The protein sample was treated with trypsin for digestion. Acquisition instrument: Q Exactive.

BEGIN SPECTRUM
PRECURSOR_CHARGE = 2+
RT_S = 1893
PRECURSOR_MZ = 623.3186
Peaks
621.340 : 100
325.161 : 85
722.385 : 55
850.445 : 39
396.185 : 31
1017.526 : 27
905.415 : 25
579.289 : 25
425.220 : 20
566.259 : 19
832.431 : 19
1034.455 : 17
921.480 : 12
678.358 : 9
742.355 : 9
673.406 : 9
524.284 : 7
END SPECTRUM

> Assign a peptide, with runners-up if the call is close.
[Gln->pyro-Glu]-QVNAQTPVSYR
Reliability: 0.99

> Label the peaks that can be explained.
425.220 y3 | 524.284 y4 | 621.340 y5 | 722.385 y6 | 850.445 y7 | 921.480 y8 | 396.185 b4 | 832.431 y7-H2O